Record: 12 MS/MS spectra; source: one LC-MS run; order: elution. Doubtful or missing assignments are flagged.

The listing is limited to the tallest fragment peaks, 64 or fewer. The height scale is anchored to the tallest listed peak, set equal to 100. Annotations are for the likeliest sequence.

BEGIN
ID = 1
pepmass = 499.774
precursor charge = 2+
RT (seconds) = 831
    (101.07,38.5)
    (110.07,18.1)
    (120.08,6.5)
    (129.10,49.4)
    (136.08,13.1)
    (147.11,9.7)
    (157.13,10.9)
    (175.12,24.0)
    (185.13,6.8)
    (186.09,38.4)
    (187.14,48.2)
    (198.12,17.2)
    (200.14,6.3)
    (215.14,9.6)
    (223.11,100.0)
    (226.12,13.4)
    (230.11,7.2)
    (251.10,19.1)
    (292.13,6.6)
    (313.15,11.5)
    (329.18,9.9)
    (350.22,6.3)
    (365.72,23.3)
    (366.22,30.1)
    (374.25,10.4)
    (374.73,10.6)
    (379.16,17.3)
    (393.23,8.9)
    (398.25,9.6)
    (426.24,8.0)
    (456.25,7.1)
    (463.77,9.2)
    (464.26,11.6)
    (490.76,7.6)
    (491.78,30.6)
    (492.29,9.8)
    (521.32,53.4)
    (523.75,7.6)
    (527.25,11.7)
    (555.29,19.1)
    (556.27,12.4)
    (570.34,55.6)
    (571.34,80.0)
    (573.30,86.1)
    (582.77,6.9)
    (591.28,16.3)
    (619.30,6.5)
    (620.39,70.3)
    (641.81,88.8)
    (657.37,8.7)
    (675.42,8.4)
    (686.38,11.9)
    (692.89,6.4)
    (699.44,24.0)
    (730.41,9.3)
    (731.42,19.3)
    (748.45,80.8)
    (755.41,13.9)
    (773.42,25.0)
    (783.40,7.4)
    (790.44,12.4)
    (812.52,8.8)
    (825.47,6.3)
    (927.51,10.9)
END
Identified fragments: 147.11 -> y1 | 374.25 -> y3 | 521.32 -> y4 | 620.39 -> y5 | 748.45 -> y6 | 374.73 -> y6++ | 456.25 -> y7++ | 251.10 -> b2 | 379.16 -> b3 | 129.10 -> y1-H2O | 731.42 -> y6-NH3 | 366.22 -> y6-NH3++ | 223.11 -> a2 | 101.07 -> immonium Q | 120.08 -> immonium F | 136.08 -> immonium Y
First choice: SYQVFARK (99%)
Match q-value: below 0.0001
From protein: DNA polymerase III subunit gamma/tau (dnaX, B2URG8)
Precursor neutral mass: 997.533 Da

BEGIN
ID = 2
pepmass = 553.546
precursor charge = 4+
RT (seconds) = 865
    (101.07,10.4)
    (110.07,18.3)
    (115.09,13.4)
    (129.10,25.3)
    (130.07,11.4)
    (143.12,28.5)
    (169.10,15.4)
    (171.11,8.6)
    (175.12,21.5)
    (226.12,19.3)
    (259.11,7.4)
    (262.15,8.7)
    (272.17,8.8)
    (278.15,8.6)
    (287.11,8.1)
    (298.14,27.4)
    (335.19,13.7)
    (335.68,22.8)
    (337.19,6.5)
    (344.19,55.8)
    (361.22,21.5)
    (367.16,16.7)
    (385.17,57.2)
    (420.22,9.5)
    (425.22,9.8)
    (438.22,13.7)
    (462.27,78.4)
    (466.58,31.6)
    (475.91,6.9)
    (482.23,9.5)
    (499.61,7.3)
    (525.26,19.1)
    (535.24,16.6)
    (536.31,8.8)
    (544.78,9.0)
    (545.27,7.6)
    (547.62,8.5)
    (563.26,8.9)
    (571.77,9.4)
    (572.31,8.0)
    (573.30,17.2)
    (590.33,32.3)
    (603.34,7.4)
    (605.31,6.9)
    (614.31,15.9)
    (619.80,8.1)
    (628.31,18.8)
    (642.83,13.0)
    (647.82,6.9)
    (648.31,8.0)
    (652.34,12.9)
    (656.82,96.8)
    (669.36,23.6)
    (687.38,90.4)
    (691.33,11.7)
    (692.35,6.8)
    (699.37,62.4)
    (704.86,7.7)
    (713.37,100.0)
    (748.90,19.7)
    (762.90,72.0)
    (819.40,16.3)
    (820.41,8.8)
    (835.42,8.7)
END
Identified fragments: 175.12 -> y1 | 262.15 -> y2 | 361.22 -> y3 | 462.27 -> y4 | 590.33 -> y5 | 687.38 -> y6 | 344.19 -> y6++ | 171.11 -> b2 | 628.31 -> b10++ | 656.82 -> b11++ | 438.22 -> b11+++ | 713.37 -> b12++ | 475.91 -> b12+++ | 762.90 -> b13++ | 573.30 -> y5-NH3 | 669.36 -> y6-H2O | 335.19 -> y6-H2O++ | 335.68 -> y6-NH3++ | 619.80 -> b10-NH3++ | 647.82 -> b11-H2O++ | 648.31 -> b11-NH3++ | 143.12 -> a2 | 226.12 -> PQ internal | 563.26 -> YNRE internal | 101.07 -> immonium Q | 110.07 -> immonium H
First choice: GIQEKYNREHGIVPQTVSR (99%)
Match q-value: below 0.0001
From protein: UvrABC system protein B (uvrB, B2ULI9)
Precursor neutral mass: 2210.155 Da

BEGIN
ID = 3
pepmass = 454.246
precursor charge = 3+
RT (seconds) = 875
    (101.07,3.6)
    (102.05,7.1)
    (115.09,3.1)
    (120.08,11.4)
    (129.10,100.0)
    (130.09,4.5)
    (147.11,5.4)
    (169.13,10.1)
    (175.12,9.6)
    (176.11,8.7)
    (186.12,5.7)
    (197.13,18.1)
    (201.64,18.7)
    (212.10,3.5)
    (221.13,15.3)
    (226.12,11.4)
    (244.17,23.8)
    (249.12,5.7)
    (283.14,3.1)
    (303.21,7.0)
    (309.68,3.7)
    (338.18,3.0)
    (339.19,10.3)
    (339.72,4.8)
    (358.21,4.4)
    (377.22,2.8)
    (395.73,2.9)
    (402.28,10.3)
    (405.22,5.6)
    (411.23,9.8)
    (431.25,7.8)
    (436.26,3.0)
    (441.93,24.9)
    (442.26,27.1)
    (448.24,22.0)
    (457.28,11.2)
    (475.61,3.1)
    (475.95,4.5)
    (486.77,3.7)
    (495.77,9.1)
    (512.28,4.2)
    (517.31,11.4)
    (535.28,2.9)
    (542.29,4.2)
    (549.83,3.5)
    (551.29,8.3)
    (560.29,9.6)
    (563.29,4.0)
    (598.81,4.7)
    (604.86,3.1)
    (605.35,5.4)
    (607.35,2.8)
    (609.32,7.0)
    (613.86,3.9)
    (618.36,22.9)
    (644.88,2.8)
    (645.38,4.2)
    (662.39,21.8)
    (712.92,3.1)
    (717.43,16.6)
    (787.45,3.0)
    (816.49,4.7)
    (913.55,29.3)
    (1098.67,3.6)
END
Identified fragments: 147.11 -> y1 | 535.28 -> y5 | 395.73 -> y7++ | 431.25 -> y8++ | 495.77 -> y9++ | 560.29 -> y10++ | 129.10 -> y1-H2O | 130.09 -> y1-NH3 | 486.77 -> y9-H2O++ | 551.29 -> y10-H2O++ | 405.22 -> b7-NH3++ | 563.29 -> b10-H2O++ | 598.81 -> b11-H2O++ | 101.07 -> a1 | 448.24 -> parent-H2O+++ | 102.05 -> immonium E
First choice: QLEEAVRPYGAK (90%)
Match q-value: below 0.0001
From protein: 2,3-bisphosphoglycerate-independent phosphoglycerate mutase (gpmI, B2UMU5)
Precursor neutral mass: 1359.716 Da
Likely also present: IKFTPQGKPVVTDVKR, charge 4, m/z 454.02; its peaks: 175.12 -> y1 | 303.21 -> y2 | 402.28 -> y3 | 517.31 -> y4 | 618.36 -> y5 | 717.43 -> y6 | 816.49 -> y7 | 913.55 -> y8 | 1098.67 -> y10

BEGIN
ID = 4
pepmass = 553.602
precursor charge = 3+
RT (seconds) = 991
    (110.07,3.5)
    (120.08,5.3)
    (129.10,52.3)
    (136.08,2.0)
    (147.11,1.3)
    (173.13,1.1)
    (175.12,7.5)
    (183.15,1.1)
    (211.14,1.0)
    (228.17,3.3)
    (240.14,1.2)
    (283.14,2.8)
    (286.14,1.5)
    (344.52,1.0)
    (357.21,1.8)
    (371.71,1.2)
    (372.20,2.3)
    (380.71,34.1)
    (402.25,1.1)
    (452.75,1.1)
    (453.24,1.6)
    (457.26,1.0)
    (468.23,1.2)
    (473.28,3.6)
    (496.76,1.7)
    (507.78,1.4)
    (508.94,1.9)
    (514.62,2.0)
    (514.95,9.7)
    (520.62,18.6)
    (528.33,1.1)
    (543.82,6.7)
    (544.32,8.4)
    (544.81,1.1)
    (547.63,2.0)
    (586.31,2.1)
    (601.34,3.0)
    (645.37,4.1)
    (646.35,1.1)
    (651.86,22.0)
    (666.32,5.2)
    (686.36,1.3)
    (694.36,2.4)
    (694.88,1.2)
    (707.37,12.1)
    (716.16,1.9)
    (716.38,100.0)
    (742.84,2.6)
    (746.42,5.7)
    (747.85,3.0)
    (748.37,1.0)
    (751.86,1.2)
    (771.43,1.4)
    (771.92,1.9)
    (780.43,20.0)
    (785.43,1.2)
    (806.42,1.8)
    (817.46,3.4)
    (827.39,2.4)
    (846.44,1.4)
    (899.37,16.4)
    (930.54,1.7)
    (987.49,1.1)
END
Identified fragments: 175.12 -> y1 | 380.71 -> y5++ | 899.37 -> b7 | 742.84 -> b11++ | 371.71 -> y5-H2O++ | 372.20 -> y5-NH3++ | 666.32 -> y10-NH3++ | 747.85 -> y11-NH3++ | 283.14 -> a2 | 586.31 -> DKRW internal | 120.08 -> immonium F | 136.08 -> immonium Y
First choice: FYAMDRDKRWDR (60%)
Precursor neutral mass: 1657.784 Da
Likely also present: VKETDRIATTAANLR, charge 3, m/z 553.64; its peaks: 228.17 -> b2 | 357.21 -> b3 | 402.25 -> y3 | 473.28 -> y4 | 544.32 -> y5 | 645.37 -> y6 | 746.42 -> y7 | 817.46 -> y8 | 930.54 -> y9

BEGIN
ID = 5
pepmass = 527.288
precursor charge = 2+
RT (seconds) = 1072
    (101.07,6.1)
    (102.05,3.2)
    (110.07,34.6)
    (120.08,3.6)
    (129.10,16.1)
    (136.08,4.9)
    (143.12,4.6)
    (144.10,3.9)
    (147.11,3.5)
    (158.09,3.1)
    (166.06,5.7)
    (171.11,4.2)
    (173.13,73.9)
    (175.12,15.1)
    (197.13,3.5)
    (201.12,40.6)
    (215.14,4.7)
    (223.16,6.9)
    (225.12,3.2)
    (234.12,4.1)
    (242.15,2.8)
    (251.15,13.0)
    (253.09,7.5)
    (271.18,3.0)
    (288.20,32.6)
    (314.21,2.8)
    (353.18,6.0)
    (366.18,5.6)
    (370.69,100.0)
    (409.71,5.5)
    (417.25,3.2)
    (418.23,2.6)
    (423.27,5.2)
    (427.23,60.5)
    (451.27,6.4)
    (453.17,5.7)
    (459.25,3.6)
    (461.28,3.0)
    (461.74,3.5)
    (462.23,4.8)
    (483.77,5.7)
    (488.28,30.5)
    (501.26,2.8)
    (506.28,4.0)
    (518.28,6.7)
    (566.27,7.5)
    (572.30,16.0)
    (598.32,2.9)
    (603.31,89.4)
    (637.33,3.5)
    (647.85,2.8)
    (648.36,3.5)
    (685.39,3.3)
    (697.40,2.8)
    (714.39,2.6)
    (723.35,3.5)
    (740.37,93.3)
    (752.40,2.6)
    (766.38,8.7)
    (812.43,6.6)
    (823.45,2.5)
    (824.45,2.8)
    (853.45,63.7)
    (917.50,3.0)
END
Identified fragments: 175.12 -> y1 | 288.20 -> y2 | 417.25 -> y3 | 488.28 -> y4 | 603.31 -> y5 | 740.37 -> y6 | 370.69 -> y6++ | 853.45 -> y7 | 427.23 -> y7++ | 483.77 -> y8++ | 201.12 -> b2 | 314.21 -> b3 | 451.27 -> b4 | 637.33 -> b6 | 766.38 -> b7 | 158.09 -> y1-NH3 | 271.18 -> y2-NH3 | 418.23 -> y7-H2O++ | 173.13 -> a2 | 423.27 -> a4 | 518.28 -> parent-H2O++ | 223.16 -> LH-CO internal | 251.15 -> LH internal | 253.09 -> HD internal | 366.18 -> LHD internal | 453.17 -> HDAE internal | 102.05 -> immonium E | 110.07 -> immonium H
First choice: SILHDAELR (99%)
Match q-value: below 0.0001
From protein: Exodeoxyribonuclease 7 small subunit (xseB, B2UMV0)
Precursor neutral mass: 1052.561 Da

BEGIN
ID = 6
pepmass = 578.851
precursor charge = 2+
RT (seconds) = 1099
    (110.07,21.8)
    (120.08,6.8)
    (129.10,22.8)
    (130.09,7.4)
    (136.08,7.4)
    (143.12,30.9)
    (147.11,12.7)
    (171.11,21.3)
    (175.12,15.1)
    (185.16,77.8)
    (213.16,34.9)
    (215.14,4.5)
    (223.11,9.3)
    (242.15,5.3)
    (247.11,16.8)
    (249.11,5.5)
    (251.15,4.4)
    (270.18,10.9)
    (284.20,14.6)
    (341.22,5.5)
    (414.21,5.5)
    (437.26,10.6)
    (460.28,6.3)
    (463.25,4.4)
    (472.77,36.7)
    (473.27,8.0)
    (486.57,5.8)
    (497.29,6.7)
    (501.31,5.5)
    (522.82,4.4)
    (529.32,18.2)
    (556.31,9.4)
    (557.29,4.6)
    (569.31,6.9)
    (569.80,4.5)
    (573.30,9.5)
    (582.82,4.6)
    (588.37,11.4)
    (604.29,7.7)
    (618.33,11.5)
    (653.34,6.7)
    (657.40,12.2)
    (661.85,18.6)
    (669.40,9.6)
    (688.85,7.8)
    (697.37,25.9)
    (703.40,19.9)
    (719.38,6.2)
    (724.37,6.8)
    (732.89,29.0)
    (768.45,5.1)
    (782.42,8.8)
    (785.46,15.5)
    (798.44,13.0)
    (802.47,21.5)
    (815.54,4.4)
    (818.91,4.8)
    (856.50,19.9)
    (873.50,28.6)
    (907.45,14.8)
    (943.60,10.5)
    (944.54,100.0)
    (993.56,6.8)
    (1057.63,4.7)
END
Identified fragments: 147.11 -> y1 | 460.28 -> y4 | 588.37 -> y5 | 703.40 -> y6 | 802.47 -> y7 | 873.50 -> y8 | 437.26 -> y8++ | 944.54 -> y9 | 472.77 -> y9++ | 1057.63 -> y10 | 529.32 -> y10++ | 213.16 -> b2 | 284.20 -> b3 | 129.10 -> y1-H2O | 130.09 -> y1-NH3 | 993.56 -> b10-NH3 | 497.29 -> b10-NH3++ | 185.16 -> a2 | 242.15 -> AAV internal
First choice: VIAAVDKALEK (99%)
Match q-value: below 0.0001
From protein: Uncharacterized protein (Amuc_0126, B2ULS6)
Precursor neutral mass: 1155.687 Da
Likely also present: GIVAASAGNHAQGVALAAR, charge 3, m/z 578.65; its peaks: 171.11 -> b2 | 175.12 -> y1 | 270.18 -> b3 | 341.22 -> b4 | 501.31 -> y5 | 657.40 -> y7 | 785.46 -> y8 | 856.50 -> y9

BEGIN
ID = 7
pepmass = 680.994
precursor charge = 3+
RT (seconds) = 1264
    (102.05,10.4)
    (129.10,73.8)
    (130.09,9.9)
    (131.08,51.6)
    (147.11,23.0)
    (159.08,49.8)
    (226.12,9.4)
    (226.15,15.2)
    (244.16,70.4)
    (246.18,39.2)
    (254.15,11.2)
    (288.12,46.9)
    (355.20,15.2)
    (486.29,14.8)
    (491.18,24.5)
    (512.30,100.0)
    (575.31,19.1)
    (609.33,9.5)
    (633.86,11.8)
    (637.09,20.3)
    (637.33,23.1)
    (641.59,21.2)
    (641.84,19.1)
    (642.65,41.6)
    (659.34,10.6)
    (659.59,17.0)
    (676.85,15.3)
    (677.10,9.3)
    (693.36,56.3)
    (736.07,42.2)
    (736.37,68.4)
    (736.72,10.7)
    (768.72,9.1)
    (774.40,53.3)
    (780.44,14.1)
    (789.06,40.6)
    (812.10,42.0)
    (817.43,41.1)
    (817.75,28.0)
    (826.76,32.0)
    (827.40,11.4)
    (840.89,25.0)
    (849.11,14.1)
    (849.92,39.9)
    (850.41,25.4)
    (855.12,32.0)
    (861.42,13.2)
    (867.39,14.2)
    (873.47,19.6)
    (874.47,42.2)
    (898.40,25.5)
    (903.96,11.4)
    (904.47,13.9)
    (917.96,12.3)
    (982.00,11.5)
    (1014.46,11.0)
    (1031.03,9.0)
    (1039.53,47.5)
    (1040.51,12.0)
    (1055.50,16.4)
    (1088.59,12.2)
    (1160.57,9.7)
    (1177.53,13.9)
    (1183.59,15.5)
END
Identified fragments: 147.11 -> y1 | 246.18 -> y2 | 642.65 -> y16+++ | 867.39 -> b8 | 1014.46 -> b9 | 1177.53 -> b10 | 840.89 -> b14++ | 898.40 -> b15++ | 129.10 -> y1-H2O | 130.09 -> y1-NH3
First choice: DPQSRPADFYKPDYDVK (90%)
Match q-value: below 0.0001
From protein: beta-galactosidase (Amuc_0824, B2UQC2)
Precursor neutral mass: 2039.960 Da

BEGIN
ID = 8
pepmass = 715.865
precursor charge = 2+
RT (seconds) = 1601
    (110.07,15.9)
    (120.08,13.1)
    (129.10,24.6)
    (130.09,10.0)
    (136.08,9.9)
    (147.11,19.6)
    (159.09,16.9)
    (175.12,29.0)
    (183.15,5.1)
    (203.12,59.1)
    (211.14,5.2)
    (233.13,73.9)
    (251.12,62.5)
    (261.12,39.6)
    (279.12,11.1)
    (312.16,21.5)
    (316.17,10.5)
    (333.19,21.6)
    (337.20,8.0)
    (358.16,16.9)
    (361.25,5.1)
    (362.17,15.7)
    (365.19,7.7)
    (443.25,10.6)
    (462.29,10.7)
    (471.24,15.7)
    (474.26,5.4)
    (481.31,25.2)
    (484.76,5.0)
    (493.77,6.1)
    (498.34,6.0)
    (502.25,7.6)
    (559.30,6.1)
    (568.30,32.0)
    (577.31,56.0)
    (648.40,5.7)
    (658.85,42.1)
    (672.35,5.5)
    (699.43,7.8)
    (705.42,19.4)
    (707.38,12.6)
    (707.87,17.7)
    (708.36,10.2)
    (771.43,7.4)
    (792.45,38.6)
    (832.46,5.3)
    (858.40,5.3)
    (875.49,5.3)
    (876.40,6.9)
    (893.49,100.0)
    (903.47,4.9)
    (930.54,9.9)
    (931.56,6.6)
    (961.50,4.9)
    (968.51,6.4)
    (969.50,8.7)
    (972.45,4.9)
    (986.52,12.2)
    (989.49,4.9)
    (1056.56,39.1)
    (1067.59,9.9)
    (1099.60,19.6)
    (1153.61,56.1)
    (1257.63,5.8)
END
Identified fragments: 175.12 -> y1
First choice: DAQRELEETLAR (60%)
Precursor neutral mass: 1429.715 Da

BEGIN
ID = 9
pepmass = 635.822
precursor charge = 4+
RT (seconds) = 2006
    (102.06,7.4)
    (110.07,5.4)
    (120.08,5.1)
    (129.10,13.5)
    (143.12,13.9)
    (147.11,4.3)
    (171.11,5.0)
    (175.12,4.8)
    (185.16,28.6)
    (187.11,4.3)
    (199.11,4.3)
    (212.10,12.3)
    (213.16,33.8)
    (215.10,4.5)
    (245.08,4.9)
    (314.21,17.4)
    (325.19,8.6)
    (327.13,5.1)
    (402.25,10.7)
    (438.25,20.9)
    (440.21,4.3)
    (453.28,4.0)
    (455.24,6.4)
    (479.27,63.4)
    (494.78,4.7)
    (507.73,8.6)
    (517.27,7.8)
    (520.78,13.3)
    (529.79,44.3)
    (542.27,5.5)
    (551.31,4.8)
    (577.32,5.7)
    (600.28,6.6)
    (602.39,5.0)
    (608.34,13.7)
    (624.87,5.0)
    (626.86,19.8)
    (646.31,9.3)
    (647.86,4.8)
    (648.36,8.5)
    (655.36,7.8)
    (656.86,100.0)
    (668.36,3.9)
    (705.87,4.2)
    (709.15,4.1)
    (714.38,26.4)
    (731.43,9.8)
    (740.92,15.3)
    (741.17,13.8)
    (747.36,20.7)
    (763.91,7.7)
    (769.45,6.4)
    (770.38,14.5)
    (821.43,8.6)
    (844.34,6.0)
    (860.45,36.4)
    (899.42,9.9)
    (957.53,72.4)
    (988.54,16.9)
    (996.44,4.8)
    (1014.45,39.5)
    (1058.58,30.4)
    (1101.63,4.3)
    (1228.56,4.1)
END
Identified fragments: 175.12 -> y1 | 402.25 -> y3 | 517.27 -> y4 | 646.31 -> y5 | 747.36 -> y6 | 860.45 -> y7 | 988.54 -> y8 | 494.78 -> y8++ | 1101.63 -> y9 | 551.31 -> y9++ | 608.34 -> y10++ | 656.86 -> y11++ | 438.25 -> y11+++ | 714.38 -> y12++ | 763.91 -> y13++ | 821.43 -> y14++ | 171.11 -> b2 | 455.24 -> b4 | 542.27 -> b5 | 655.36 -> b6 | 770.38 -> b7 | 899.42 -> b8 | 1014.45 -> b9 | 507.73 -> b9++ | 1228.56 -> b11 | 647.86 -> y11-H2O++ | 648.36 -> y11-NH3++ | 705.87 -> y12-NH3++ | 996.44 -> b9-H2O | 143.12 -> a2 | 187.11 -> DV-CO internal | 212.10 -> PN internal | 215.10 -> DV internal | 245.08 -> DE internal | 325.19 -> PNL internal | 327.13 -> DPN internal | 440.21 -> DPNL internal | 453.28 -> PNLK internal | 102.06 -> immonium E | 110.07 -> immonium H | 120.08 -> immonium F
First choice: GLFHSLDEDVDPNLKLTEDLNR (99%)
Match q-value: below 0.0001
From protein: tRNA N6-adenosine threonylcarbamoyltransferase (tsaD, B2UQZ0)
Precursor neutral mass: 2539.259 Da
Likely also present: VLTPEEAASLIK, charge 2, m/z 635.87; its peaks: 147.11 -> y1 | 213.16 -> b2 | 314.21 -> b3 | 731.43 -> y7 | 957.53 -> y9 | 1058.58 -> y10

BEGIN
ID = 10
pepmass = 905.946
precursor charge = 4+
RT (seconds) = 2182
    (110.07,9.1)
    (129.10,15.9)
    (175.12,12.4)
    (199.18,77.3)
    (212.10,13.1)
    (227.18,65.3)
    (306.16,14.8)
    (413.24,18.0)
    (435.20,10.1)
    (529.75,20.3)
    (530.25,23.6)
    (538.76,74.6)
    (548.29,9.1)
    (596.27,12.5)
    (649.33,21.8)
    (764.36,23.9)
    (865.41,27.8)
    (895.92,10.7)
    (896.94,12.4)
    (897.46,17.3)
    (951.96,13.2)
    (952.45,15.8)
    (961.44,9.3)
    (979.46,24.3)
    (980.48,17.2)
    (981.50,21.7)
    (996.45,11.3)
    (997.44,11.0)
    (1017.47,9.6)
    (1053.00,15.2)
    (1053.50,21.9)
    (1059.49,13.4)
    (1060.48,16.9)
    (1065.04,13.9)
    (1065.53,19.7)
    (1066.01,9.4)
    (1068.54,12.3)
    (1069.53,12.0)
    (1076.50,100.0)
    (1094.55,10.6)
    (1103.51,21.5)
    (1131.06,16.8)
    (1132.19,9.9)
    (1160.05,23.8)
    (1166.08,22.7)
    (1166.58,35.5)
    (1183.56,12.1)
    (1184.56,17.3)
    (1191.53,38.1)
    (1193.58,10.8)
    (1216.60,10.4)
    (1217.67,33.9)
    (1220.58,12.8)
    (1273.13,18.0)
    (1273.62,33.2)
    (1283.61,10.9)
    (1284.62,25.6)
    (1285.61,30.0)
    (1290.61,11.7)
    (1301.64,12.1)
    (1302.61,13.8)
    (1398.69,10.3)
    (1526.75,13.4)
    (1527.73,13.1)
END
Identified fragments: 175.12 -> y1 | 306.16 -> y2 | 435.20 -> y3 | 548.29 -> y4 | 649.33 -> y5 | 764.36 -> y6 | 865.41 -> y7 | 979.46 -> y8 | 1076.50 -> y9 | 538.76 -> y9++ | 1191.53 -> y10 | 596.27 -> y10++ | 1290.61 -> y11 | 1184.56 -> y21++ | 1301.64 -> y23++ | 1132.19 -> y30+++ | 227.18 -> b2 | 1065.04 -> b19++ | 1166.08 -> b21++ | 1273.13 -> b23++ | 961.44 -> y8-H2O | 1059.49 -> y9-NH3 | 529.75 -> y9-H2O++ | 530.25 -> y9-NH3++ | 199.18 -> a2 | 212.10 -> PN internal | 110.07 -> immonium H | 1065.53 -> b19++ iso1 | 1166.58 -> b21++ iso1 | 1273.62 -> b23++ iso1
First choice: LLLSNGEEYPHSGRIIFSDMAVDPNTDTIEMR (90%)
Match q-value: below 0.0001
From protein: Efflux transporter, RND family, MFP subunit (Amuc_0889, B2UQI7)
Precursor neutral mass: 3619.755 Da

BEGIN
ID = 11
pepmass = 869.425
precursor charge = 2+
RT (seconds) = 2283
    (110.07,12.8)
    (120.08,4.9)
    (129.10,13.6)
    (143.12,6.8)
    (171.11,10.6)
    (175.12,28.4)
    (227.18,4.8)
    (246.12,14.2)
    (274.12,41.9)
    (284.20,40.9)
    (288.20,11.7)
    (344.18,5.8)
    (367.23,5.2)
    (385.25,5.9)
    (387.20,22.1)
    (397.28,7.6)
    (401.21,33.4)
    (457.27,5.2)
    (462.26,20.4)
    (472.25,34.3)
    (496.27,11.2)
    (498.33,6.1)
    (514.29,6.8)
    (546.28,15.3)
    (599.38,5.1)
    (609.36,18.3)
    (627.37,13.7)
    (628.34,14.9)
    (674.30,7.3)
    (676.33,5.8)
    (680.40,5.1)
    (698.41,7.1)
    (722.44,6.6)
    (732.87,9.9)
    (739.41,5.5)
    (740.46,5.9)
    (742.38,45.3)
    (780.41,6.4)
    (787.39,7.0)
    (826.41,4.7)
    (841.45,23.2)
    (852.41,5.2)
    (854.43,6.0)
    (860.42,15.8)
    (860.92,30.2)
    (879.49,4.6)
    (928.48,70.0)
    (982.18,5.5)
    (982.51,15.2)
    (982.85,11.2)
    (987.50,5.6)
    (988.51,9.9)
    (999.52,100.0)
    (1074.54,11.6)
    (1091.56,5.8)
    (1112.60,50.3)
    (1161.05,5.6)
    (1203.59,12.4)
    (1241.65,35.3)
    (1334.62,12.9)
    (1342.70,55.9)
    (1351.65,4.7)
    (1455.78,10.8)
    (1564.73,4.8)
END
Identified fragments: 175.12 -> y1 | 462.26 -> y3 | 1091.56 -> y9 | 546.28 -> y9++ | 1351.65 -> y11 | 676.33 -> y11++ | 732.87 -> y12++ | 274.12 -> b2 | 387.20 -> b3 | 674.30 -> y5-NH3 | 787.39 -> y6-NH3 | 987.50 -> y8-NH3 | 1074.54 -> y9-NH3 | 1203.59 -> y10-NH3 | 1334.62 -> y11-NH3 | 246.12 -> a2 | 860.42 -> parent-H2O++ | 860.92 -> parent-NH3++
First choice: SWLMESSLLNDMRR (90%)
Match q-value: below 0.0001
From protein: Tetratricopeptide repeat protein (Amuc_1744, B2UMK6)
Precursor neutral mass: 1736.835 Da
Likely also present: GILLTEIASVNGVAPER, charge 2, m/z 869.99; its peaks: 171.11 -> b2 | 284.20 -> b3 | 397.28 -> b4 | 401.21 -> y3 | 472.25 -> y4 | 498.33 -> b5 | 627.37 -> b6 | 628.34 -> y6 | 740.46 -> b7 | 742.38 -> y7 | 841.45 -> y8 | 928.48 -> y9 | 999.52 -> y10 | 1112.60 -> y11 | 1241.65 -> y12 | 1342.70 -> y13 | 1455.78 -> y14

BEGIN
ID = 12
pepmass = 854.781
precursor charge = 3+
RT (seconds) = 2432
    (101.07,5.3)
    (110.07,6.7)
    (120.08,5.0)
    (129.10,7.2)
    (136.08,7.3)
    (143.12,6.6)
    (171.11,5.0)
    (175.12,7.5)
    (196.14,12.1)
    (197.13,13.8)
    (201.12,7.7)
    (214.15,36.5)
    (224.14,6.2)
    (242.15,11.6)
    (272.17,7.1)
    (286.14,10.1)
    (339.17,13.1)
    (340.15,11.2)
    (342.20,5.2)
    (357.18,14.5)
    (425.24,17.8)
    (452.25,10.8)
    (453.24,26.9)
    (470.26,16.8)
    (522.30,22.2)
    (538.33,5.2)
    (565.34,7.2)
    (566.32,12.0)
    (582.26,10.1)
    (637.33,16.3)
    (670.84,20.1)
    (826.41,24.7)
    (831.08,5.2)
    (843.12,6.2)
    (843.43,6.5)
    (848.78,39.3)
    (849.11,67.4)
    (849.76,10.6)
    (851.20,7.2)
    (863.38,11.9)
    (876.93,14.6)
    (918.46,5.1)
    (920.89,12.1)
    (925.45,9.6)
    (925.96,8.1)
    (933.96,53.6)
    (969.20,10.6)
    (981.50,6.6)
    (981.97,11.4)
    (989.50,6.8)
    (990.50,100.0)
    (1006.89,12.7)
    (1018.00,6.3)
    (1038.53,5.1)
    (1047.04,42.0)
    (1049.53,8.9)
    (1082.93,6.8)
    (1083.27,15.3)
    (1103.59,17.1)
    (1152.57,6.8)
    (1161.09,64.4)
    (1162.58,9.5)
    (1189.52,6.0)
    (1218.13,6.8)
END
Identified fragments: 175.12 -> y1 | 522.30 -> y4 | 637.33 -> y5 | 670.84 -> y11++ | 826.41 -> y14++ | 876.93 -> y15++ | 933.96 -> y16++ | 990.50 -> y17++ | 1047.04 -> y18++ | 1103.59 -> y19++ | 1161.09 -> y20++ | 242.15 -> b2 | 357.18 -> b3 | 470.26 -> b4 | 925.45 -> y16-NH3++ | 981.50 -> y17-H2O++ | 1038.53 -> y18-NH3++ | 1152.57 -> y20-NH3++ | 224.14 -> b2-H2O | 339.17 -> b3-H2O | 340.15 -> b3-NH3 | 452.25 -> b4-H2O | 453.24 -> b4-NH3 | 565.34 -> b5-H2O | 566.32 -> b5-NH3 | 101.07 -> a1 | 214.15 -> a2 | 848.78 -> parent-H2O+++ | 849.11 -> parent-NH3+++ | 197.13 -> PV internal | 342.20 -> IDL internal | 120.08 -> immonium F
First choice: QIDLIINTPVDRTSMIDDSFIR (99%)
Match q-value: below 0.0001
Precursor neutral mass: 2561.321 Da

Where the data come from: The sample under study is from Akkermansia muciniphila ATCC BAA-835. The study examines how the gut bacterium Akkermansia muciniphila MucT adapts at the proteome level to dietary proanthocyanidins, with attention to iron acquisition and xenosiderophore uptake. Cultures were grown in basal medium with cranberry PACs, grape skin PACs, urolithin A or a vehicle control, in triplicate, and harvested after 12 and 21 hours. Sample details: strain: MucT (ATCC BAA-835); material: cells; medium: basal medium; treatment: vehicle control; time: 12 h. Protein cleavage by trypsin. Instrument: Orbitrap Exploris 480; fragmentation: HCD.